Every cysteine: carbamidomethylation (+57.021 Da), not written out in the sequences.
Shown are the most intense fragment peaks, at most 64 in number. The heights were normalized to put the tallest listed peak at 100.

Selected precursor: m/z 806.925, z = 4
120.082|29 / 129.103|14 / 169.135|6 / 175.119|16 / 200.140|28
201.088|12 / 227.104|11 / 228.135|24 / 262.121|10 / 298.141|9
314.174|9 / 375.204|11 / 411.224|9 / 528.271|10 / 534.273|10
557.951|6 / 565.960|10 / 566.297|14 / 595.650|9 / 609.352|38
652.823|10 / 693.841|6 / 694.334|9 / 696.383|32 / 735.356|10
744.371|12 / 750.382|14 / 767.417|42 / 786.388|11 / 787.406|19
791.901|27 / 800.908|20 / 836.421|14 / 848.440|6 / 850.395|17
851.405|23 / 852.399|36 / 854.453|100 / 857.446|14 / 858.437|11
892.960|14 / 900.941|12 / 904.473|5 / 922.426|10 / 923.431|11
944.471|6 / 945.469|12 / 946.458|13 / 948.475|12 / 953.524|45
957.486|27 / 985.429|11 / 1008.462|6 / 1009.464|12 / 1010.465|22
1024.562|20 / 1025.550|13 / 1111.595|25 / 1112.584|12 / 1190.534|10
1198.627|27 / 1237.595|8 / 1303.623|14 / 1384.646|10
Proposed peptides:
* IPEAIENHPSSQPVTLAELSSAVSASPSHLR, 99%
Modified residues: none
Calculated monoisotopic mass: 3223.6473 Da
Explained intensity: 56%
Bonds covered: 18 of 30
Order not shown by the fragments: I1-A4, I5-P9, P13-V14, P27-L30
Interpreted peaks: 854.45 y8; 953.52 y9; 767.42 y7; 609.35 y5; 696.38 y6; 1198.63 y12; 957.49 b18++; 791.90 b15-H2O++; 1111.60 y11; 800.91 b15++; 1024.56 y10; 175.12 y1; 836.42 y8-H2O; 750.38 b14++; 892.96 b17++; 857.45 b16++; 1303.62 b12; 1025.55 y20++; 948.48 b18-H2O++; 1112.58 y22++; 201.09 int. EA; 375.20 y7-H2O++; 227.10 int. PE; 411.22 b4; 314.17 int. EAI; 298.14 int. PEA; 848.44 b16-H2O++; 904.47 y18-NH3++

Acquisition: Taxon: Arabidopsis thaliana. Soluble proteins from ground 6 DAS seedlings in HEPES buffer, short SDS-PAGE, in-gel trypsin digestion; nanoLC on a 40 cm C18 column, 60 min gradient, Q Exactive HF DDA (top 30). Recorded for this sample: strain: Col-0; genotype: wild type; material: seedlings (cotyledons); treatment: lincomycin; time: 6 days after sowing; extract: soluble protein fraction. Digestion protease: trypsin.